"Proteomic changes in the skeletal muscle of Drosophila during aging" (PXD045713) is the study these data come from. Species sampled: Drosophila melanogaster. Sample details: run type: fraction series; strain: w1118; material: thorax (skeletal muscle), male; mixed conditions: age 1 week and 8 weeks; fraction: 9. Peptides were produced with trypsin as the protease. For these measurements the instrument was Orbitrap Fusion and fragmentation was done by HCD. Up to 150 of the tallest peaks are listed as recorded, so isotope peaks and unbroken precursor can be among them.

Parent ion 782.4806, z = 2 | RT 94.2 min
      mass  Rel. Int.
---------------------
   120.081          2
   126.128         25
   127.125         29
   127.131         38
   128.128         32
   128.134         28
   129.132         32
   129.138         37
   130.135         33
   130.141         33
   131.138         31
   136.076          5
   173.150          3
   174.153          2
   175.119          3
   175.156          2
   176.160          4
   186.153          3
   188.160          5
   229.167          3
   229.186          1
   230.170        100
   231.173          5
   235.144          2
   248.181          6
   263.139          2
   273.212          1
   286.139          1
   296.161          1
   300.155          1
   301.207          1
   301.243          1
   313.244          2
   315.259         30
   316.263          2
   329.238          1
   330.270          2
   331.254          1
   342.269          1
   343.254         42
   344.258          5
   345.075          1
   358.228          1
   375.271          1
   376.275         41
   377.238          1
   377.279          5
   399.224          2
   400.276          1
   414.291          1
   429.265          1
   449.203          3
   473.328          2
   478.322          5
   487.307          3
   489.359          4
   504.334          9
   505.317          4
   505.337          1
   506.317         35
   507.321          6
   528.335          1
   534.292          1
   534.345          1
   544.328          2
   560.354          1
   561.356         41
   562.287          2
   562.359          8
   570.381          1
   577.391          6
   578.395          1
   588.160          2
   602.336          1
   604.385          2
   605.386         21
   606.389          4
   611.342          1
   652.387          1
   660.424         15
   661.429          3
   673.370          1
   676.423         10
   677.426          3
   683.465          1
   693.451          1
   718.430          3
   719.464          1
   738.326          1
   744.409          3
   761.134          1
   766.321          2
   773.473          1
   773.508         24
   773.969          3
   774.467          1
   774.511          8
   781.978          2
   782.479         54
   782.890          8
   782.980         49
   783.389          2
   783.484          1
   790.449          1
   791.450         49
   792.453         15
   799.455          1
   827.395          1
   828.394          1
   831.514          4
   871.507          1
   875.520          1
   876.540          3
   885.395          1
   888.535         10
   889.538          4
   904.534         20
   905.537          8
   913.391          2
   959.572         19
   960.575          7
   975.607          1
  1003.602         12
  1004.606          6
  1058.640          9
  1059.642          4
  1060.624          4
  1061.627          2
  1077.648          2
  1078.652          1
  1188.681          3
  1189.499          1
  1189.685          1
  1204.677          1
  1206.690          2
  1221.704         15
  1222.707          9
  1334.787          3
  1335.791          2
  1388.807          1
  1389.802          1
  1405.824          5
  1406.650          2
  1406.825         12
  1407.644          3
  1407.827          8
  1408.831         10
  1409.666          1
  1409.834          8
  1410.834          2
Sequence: (+229.16)-IYVADLVGQK(+229.16)
Assignment confidence: very high, 99%
Monoisotopic mass: 1562.9438 Da; Precursor mass error: +1.8 ppm; Intensity explained: 85%; Bonds covered: 9 of 9; Taxon: Drosophila melanogaster; Precursor neutral mass: 1562.947 Da; Order not fixed by the main ion series: none
Peak identities:
126.128  reporter
127.125  reporter
127.131  reporter
128.128  reporter
128.134  reporter
129.132  reporter
129.138  reporter
130.135  reporter
130.141  reporter
131.138  reporter
136.076  Y immonium
230.170  whole tag
231.173  whole tag isotope
235.144  internal-YV-CO
263.139  internal-YV
286.139  internal-VAD
300.155  internal-ADL
315.259  a1+
316.263  a1+ isotope
343.254  b1+
344.258  b1+ isotope
376.275  y1+
377.279  y1+ isotope
399.224  internal-VADL
449.203  internal-YVAD
478.322  a2+
487.307  y2-NH3+
504.334  y2+
505.337  y2+ isotope
506.317  b2+
507.321  b2+ isotope
544.328  y3-NH3+
561.356  y3+
562.359  y3+ isotope
577.391  a3+
578.395  a3+ isotope
605.386  b3+
606.389  b3+ isotope
660.424  y4+
661.429  y4+ isotope
676.423  b4+
677.426  b4+ isotope
773.473  precursor-H2O++
773.508  y5+
773.969  precursor-NH3++
774.467  precursor-NH3++ isotope
774.511  y5+ isotope
782.479  precursor++
782.980  precursor++ isotope
783.484  precursor++ 2nd isotope
791.450  b5+
792.453  b5+ isotope
871.507  y6-NH3+
876.540  a6+
888.535  y6+
889.538  y6+ isotope
904.534  b6+
905.537  b6+ isotope
959.572  y7+
960.575  y7+ isotope
975.607  a7+
1003.602  b7+
1004.606  b7+ isotope
1058.640  y8+
1059.642  y8+ isotope
1060.624  b8+
1061.627  b8+ isotope
1188.681  b9+
1189.685  b9+ isotope
1204.677  y9-NH3+
1221.704  y9+
1222.707  y9+ isotope